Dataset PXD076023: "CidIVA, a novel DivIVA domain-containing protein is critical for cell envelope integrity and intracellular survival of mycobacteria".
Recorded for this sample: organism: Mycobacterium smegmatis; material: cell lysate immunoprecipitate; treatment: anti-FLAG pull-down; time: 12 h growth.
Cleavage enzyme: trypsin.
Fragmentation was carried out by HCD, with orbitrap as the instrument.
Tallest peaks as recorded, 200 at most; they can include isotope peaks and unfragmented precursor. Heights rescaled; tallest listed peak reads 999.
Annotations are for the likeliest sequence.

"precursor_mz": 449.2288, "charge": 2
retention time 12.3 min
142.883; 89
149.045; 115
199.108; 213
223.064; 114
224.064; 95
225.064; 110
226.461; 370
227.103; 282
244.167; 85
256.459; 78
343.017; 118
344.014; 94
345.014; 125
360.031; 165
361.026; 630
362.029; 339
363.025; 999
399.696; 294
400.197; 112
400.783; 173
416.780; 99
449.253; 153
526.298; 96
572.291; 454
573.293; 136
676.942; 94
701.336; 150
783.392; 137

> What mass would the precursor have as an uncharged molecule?
Using (m/z − 1.00728) × 2, the mass is 896.443 Da.

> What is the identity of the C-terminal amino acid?
That is lysine (K).

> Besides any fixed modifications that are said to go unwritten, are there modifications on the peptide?
Negative.

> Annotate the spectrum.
{"244.167": "y2", "572.291": "y5", "701.336": "y6", "399.696": "y7++", "400.197": "y7++ isotope", "573.293": "y5 isotope"}

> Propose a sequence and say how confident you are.
VPEPCQPK, 0.99

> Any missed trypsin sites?
No missed sites.

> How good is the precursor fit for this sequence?
m/z (calc) = 449.2286; error = +0.5 ppm.

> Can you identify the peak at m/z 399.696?
That's y7++ at m/z 399.696, in other words the last 7 residues (PEPCQPK), charge 2+.

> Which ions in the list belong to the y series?
y2, y5, y6 and y7.